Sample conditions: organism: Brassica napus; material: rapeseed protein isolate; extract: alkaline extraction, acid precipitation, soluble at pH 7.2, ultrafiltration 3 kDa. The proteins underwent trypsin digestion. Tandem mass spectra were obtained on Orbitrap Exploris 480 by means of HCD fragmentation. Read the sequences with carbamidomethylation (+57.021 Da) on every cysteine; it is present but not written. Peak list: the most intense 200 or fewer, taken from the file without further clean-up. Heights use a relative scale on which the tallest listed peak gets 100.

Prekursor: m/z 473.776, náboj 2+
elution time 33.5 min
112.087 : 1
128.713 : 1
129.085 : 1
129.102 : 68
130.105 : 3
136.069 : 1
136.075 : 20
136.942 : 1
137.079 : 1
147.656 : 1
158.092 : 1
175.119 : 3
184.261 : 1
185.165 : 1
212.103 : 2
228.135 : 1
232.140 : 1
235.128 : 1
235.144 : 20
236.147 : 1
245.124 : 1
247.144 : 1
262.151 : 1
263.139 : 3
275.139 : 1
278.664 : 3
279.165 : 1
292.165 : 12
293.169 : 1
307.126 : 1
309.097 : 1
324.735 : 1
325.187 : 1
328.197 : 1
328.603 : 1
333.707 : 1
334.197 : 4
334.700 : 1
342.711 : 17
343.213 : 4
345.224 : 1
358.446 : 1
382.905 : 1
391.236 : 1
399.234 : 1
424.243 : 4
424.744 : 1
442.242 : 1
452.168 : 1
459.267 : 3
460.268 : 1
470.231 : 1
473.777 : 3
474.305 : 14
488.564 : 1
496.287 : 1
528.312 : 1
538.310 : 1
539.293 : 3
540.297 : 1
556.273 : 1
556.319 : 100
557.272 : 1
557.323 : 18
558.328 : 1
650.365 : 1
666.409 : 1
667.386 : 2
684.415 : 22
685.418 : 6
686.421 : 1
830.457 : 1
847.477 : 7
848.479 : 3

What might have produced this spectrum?
VYKPNLGR 99%

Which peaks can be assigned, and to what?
{"112.087": "R-17 immonium", "136.075": "Y immonium", "137.079": "Y immonium M+1", "158.092": "y1-17", "175.119": "y1", "212.103": "internal PN", "228.135": "internal NL", "232.140": "y2", "235.144": "a2", "236.147": "a2 M+1", "263.139": "b2", "278.664": "y5^2", "279.165": "y5^2 M+1", "292.165": "internal YK", "293.169": "internal YK M+1", "325.187": "internal PNL", "328.197": "y3-17", "334.197": "y6-17^2", "334.700": "y6-17^2 M+1", "342.711": "y6^2", "343.213": "y6^2 M+1", "345.224": "y3", "391.236": "b3", "424.243": "y7^2", "424.744": "y7^2 M+1", "442.242": "y4-17", "459.267": "y4", "460.268": "y4 M+1", "473.777": "p^2", "539.293": "y5-17", "540.297": "y5-17 M+1", "556.319": "y5", "557.323": "y5 M+1", "558.328": "y5 M+2", "667.386": "y6-17", "684.415": "y6", "685.418": "y6 M+1", "686.421": "y6 M+2", "830.457": "y7-17", "847.477": "y7", "848.479": "y7 M+1"}

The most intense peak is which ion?
The identity of the m/z 556.319 peak is y5: the last 5 residues (PNLGR), charge 1+.

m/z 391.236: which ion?
The ion b3 accounts for m/z 391.236: the first 3 residues (VYK), charge 1+.